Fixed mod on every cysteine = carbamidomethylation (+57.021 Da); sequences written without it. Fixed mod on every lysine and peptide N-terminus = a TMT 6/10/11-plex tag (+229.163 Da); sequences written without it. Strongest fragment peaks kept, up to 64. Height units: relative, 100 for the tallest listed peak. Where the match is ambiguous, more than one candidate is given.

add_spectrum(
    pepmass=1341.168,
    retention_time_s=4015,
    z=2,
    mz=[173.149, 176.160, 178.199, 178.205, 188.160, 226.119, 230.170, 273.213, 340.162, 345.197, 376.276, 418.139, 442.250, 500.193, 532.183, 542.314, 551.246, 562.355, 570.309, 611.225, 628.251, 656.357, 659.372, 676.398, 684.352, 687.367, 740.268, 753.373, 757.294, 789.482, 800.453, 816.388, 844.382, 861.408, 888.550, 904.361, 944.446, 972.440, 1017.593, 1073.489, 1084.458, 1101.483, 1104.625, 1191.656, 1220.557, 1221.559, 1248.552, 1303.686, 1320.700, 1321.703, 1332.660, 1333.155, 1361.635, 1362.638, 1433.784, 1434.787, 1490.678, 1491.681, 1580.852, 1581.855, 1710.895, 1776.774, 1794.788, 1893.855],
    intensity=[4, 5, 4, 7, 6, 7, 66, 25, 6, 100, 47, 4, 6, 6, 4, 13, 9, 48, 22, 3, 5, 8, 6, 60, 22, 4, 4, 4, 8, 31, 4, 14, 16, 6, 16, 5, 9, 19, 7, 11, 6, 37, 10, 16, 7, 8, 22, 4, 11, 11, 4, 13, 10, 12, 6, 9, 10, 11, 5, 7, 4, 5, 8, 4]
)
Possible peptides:
1) DPQNCQEFLESSEVINWK (near certain, 99%)
Intensity explained: 86%
Bonds covered: 17 of 17
Species: Mus musculus
Measured neutral mass: 2680.321 Da
Assigned peaks: 226.119 is int PQ; 230.170 is intact tag; 340.162 is int PQN; 345.197 is b1; 376.276 is y1; 418.139 is int CQE; 442.250 is b2; 500.193 is int PQNC; 532.183 is int NCQE; 542.314 is a3; 562.355 is y2; 570.309 is b3; 628.251 is int PQNCQ; 656.357 is a4; 659.372 is y3-NH3; 676.398 is y3; 684.352 is b4; 757.294 is int PQNCQE; 789.482 is y4; 816.388 is a5; 844.382 is b5; 888.550 is y5; 944.446 is a6; 972.440 is b6; 1017.593 is y6; 1073.489 is a7; 1084.458 is b7-NH3; 1101.483 is b7; 1104.625 is y7; 1191.656 is y8; 1220.557 is a8; 1221.559 is a8 M+1; 1248.552 is b8; 1320.700 is y9; 1321.703 is y9 M+1; 1332.660 is prec-NH3++; 1361.635 is b9; 1362.638 is b9 M+1; 1433.784 is y10; 1434.787 is y10 M+1; 1490.678 is b10; 1491.681 is b10 M+1; 1580.852 is y11; 1581.855 is y11 M+1; 1776.774 is b13-NH3

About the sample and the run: Material from Mus musculus was analysed. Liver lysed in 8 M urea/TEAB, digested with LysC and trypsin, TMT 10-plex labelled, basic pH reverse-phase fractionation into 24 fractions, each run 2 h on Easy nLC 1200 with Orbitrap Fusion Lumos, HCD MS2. Sample conditions: run type: fraction series; material: liver; genotype: Hlcs floxed; time: 24 h fasted; tmt mix: eGFP-injected control and iCre-injected Hlcs liver knockout; fraction: 13. Digested with trypsin. Fragmentation: HCD; instrument: Orbitrap Fusion Lumos.